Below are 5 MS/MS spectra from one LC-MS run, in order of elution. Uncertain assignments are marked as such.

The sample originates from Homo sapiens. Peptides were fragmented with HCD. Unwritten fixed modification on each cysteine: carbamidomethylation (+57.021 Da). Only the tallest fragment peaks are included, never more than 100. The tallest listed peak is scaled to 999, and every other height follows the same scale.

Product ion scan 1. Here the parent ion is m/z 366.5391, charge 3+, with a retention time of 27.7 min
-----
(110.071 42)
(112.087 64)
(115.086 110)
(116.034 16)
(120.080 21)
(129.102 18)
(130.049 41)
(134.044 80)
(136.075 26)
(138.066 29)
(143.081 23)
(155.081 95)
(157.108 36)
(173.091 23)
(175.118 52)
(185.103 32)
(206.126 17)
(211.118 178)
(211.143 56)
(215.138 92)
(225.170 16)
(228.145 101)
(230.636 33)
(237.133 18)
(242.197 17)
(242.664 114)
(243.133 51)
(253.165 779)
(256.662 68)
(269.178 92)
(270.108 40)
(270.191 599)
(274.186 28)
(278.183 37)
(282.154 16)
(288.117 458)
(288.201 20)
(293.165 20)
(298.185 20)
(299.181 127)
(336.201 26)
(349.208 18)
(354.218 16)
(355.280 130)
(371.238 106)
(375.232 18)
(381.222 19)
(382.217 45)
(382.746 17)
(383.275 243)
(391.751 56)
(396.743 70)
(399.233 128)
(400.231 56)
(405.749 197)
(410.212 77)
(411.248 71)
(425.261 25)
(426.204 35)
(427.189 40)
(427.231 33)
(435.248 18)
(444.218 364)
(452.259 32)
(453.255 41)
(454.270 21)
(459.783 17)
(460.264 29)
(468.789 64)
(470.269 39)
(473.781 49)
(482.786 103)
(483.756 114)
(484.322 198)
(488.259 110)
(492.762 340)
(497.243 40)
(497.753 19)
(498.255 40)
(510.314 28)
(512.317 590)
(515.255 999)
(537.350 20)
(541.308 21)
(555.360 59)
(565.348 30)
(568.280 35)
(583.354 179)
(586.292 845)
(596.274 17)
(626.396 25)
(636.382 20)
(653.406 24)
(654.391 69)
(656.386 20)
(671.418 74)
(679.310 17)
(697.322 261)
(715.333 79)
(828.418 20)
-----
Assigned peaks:
- 134.044: y(1)
- 288.117: y(3)
- 444.218: y(4)
- 515.255: y(5)
- 586.292: y(6)
- 715.333: y(7)
- 828.418: y(8)
- 492.762: y(9)^2
- 270.191: b(2)
- 383.275: b(3)
- 512.317: b(4)
- 256.662: b(4)^2
- 583.354: b(5)
- 654.391: b(6)
- 405.749: b(7)^2
- 454.270: b(8)^2
- 482.786: b(9)^2
- 116.034: y(1)-H2O
- 270.108: y(3)-H2O
- 426.204: y(4)-H2O
- 427.189: y(4)-NH3
- 497.243: y(5)-H2O
- 568.280: y(6)-H2O
- 697.322: y(7)-H2O
- 483.756: y(9)-H2O^2
- 253.165: b(2)-NH3
- 565.348: b(5)-H2O
- 636.382: b(6)-H2O
- 396.743: b(7)-H2O^2
- 473.781: b(9)-H2O^2
- 242.197: a(2)
- 355.280: a(3)
- 484.322: a(4)
- 555.360: a(5)
- 626.396: a(6)
- 115.086: int. AA-CO
- 143.081: int. AA
- 155.081: int. PG
- 215.138: int. LE-CO
- 228.145: int. AR
- 243.133: int. LE
- 299.181: int. AAR
- 381.222: int. RLE-H2O
- 382.217: int. ARPG
- 399.233: int. RLE
- 470.269: int. RLEA
- 112.087: immonium R-NH3
Top candidate: LRLEAARPGD (0.99)
Measured neutral mass: 1096.595 Da
Order taken from the database: none

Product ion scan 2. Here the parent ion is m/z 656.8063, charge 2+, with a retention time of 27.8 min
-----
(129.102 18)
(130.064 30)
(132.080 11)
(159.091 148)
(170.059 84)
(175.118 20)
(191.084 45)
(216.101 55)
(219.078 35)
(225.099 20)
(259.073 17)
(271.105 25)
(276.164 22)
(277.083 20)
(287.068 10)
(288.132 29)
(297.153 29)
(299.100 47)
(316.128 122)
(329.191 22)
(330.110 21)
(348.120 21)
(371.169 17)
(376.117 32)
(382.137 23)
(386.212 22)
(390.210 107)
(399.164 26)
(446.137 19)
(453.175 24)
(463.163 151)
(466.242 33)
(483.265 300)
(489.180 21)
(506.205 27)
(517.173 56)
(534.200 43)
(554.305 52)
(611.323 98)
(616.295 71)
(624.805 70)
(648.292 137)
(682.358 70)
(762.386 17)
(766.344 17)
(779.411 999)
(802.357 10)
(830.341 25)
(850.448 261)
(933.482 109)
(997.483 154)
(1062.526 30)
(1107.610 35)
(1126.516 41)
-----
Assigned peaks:
- 175.118: y(1)
- 329.191: y(3)
- 386.212: y(4)
- 483.265: y(5)
- 554.305: y(6)
- 611.323: y(7)
- 682.358: y(8)
- 779.411: y(9)
- 390.210: y(9)^2
- 850.448: y(10)
- 997.483: y(11)
- 1126.516: y(12)
- 316.128: b(2)
- 463.163: b(3)
- 534.200: b(4)
- 830.341: b(8)
- 466.242: y(5)-NH3
- 762.386: y(9)-NH3
- 933.482: y(11)-CH4SO
- 1062.526: y(12)-CH4SO
- 399.164: b(3)-CH4SO
- 766.344: b(8)-CH4SO
- 288.132: a(2)
- 506.205: a(4)
- 624.805: parent-CH4SO^2
- 648.292: parent-NH3^2
- 191.084: int. M[+15.9949]A-CO
- 219.078: int. M[+15.9949]A
- 259.073: int. EM[+15.9949]-H2O
- 277.083: int. EM[+15.9949]
- 297.153: int. APAG
- 330.110: int. EM[+15.9949]A-H2O
- 348.120: int. EM[+15.9949]A
- 159.091: immonium W
Top candidate: WEM[+15.9949]APAGAPGPGR (0.99)
Measured neutral mass: 1311.598 Da
Order taken from the database: P11-G12

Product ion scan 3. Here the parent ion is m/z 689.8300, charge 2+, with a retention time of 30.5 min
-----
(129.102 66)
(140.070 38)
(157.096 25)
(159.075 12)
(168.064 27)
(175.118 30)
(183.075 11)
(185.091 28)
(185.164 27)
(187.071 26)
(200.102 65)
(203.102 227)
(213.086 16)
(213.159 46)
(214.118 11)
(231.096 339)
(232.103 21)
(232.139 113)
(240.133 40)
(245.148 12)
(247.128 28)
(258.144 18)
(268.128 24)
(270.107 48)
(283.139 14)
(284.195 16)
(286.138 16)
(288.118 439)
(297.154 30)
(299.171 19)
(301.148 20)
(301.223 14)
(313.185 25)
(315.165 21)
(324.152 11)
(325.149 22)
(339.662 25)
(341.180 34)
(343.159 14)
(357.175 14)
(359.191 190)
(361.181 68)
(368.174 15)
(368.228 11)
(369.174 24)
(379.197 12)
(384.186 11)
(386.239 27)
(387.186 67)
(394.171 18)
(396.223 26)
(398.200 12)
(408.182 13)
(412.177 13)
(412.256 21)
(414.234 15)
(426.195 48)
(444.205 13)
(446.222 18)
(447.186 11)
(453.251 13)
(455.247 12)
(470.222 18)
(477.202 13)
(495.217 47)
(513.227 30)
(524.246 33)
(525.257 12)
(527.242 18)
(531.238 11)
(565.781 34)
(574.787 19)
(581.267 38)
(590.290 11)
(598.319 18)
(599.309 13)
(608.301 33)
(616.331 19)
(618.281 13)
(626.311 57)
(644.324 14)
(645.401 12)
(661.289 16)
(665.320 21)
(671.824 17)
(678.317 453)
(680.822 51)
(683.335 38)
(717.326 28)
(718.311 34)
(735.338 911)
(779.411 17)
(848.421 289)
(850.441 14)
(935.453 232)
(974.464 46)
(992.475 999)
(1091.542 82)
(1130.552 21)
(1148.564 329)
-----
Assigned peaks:
- 175.118: y(1)
- 232.139: y(2)
- 361.181: y(3)
- 524.246: y(4)
- 581.267: y(5)
- 678.317: y(6)
- 735.338: y(7)
- 368.174: y(7)^2
- 848.421: y(8)
- 935.453: y(9)
- 992.475: y(10)
- 1091.542: y(11)
- 1148.564: y(12)
- 574.787: y(12)^2
- 231.096: b(2)
- 288.118: b(3)
- 387.186: b(4)
- 444.205: b(5)
- 531.238: b(6)
- 644.324: b(7)
- 661.289: y(6)-NH3
- 717.326: y(7)-H2O
- 718.311: y(7)-NH3
- 974.464: y(10)-H2O
- 1130.552: y(12)-H2O
- 565.781: y(12)-H2O^2
- 213.086: b(2)-H2O
- 270.107: b(3)-H2O
- 369.174: b(4)-H2O
- 426.195: b(5)-H2O
- 513.227: b(6)-H2O
- 626.311: b(7)-H2O
- 683.335: b(8)-H2O
- 203.102: a(2)
- 359.191: a(4)
- 616.331: a(7)
- 680.822: parent-H2O^2
- 129.102: int. GV-CO
- 157.096: int. GV
- 159.075: int. EG-CO
- 187.071: int. EG
- 214.118: int. GVG
- 240.133: int. GSL-H2O
- 258.144: int. GSL
- 268.128: int. EGV-H2O
- 286.138: int. EGV
- 301.148: int. GVGS
- 315.165: int. GSLG
- 343.159: int. EGVG
- 447.186: int. PGYE
- 232.103: b(2)+i
Top candidate: TEGVGSLGPGYEGR (0.99)
Measured neutral mass: 1377.645 Da
Order taken from the database: T1-E2

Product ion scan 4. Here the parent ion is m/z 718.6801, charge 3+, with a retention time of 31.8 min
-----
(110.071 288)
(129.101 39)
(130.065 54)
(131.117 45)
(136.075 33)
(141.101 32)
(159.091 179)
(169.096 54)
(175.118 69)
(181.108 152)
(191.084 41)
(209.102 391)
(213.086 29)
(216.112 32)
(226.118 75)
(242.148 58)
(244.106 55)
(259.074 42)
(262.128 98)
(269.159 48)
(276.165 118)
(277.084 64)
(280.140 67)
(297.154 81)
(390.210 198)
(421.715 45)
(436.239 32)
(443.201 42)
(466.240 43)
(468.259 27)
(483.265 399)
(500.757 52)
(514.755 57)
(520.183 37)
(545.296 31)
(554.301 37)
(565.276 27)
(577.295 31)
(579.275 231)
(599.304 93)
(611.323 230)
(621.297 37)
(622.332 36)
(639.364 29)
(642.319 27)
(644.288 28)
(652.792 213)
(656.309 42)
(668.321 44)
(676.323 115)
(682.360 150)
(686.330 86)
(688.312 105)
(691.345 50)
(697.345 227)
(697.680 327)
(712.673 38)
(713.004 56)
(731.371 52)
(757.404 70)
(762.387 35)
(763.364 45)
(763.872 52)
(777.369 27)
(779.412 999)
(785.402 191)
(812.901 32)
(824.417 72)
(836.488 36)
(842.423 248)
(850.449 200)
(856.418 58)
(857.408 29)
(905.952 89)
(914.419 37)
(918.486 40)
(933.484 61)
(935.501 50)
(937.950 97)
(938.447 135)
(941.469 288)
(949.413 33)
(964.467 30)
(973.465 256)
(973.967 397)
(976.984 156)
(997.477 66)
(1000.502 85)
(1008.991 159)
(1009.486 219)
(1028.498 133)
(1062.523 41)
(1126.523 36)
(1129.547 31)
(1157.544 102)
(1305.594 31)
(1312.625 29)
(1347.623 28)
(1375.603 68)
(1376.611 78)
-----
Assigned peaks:
- 175.118: y(1)
- 483.265: y(5)
- 554.301: y(6)
- 611.323: y(7)
- 682.360: y(8)
- 779.412: y(9)
- 390.210: y(9)^2
- 850.449: y(10)
- 997.477: y(11)
- 1126.523: y(12)
- 436.239: b(4)
- 599.304: b(5)
- 686.330: b(6)
- 785.402: b(7)
- 842.423: b(8)
- 421.715: b(8)^2
- 1028.498: b(9)
- 514.755: b(9)^2
- 1157.544: b(10)
- 579.275: b(10)^2
- 652.792: b(11)^2
- 1375.603: b(12)
- 688.312: b(12)^2
- 466.240: y(5)-NH3
- 762.387: y(9)-NH3
- 933.484: y(11)-CH4SO
- 1062.523: y(12)-CH4SO
- 668.321: b(6)-H2O
- 824.417: b(8)-H2O
- 757.404: a(7)
- 1000.502: a(9)
- 1129.547: a(10)
- 1347.623: a(12)
- 697.345: parent-CH4SO^3
- 712.673: parent-H2O^3
- 713.004: parent-NH3^3
- 141.101: int. AP-CO
- 169.096: int. AP
- 181.108: int. HA-CO
- 209.102: int. HA
- 216.112: int. GW-CO
- 226.118: int. PAG
- 244.106: int. GW
- 259.074: int. EM[+15.9949]-H2O
- 277.084: int. EM[+15.9949]
- 280.140: int. HAA
- 297.154: int. APAG
- 443.201: int. HAAY
- 520.183: int. GWEM[+15.9949]
- 110.071: immonium H
- 136.075: immonium Y
- 159.091: immonium W
- 697.680: parent-CH4SO^3+i
- 1376.611: b(12)+i
Top candidate: RHAAYSVGWEM[+15.9949]APAGAPGPGR (0.99)
Measured neutral mass: 2153.018 Da
Order taken from the database: R1-A4, P17-G20

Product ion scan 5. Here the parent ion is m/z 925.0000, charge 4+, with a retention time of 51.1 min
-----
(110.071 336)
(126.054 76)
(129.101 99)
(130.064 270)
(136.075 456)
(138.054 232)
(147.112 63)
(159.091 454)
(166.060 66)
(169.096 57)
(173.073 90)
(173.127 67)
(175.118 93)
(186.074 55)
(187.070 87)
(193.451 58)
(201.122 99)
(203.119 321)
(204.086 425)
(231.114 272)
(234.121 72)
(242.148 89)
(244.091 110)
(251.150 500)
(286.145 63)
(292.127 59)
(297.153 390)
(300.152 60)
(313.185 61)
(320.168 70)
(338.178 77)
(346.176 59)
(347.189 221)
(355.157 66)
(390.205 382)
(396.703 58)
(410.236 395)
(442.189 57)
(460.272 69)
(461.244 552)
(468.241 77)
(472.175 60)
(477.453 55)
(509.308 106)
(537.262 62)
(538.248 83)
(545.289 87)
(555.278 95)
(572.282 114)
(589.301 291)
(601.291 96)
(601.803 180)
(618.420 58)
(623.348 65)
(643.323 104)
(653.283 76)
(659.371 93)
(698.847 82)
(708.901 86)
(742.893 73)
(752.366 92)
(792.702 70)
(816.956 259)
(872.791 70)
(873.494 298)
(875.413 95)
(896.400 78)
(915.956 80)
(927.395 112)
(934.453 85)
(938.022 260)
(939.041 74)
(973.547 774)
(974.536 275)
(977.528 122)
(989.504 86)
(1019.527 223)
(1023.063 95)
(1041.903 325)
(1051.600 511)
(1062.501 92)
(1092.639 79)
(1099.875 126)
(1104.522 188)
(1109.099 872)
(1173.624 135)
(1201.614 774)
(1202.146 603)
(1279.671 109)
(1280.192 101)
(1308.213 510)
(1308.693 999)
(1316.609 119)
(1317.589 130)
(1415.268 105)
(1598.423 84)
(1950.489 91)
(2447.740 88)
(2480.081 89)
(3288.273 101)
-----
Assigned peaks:
- 175.118: y(1)
- 816.956: y(17)^2
- 873.494: y(18)^2
- 938.022: y(19)^2
- 973.547: y(20)^2
- 1023.063: y(21)^2
- 1051.600: y(22)^2
- 1109.099: y(23)^2
- 1279.671: y(27)^2
- 1308.213: y(28)^2
- 1041.903: y(33)^3
- 187.070: b(2)
- 300.152: b(3)
- 555.278: b(6)-H2O
- 297.153: int. PAQ
- 313.185: int. AQL
- 410.236: int. PAQL
- 509.308: int. PAQLV
Top candidate: GELSSVPAQLVGGVGQDGVAELGVRPGGGPVSVELVGPR as its M+1 isotope (0.50); GELSSVPAQLVGGVGQ[+0.9840]DGVAELGVRPGGGPVSVELVGPR (0.40)
The extra dalton could be deamidation or an isotope peak.
Measured neutral mass: 3695.971 Da (M+1 peak)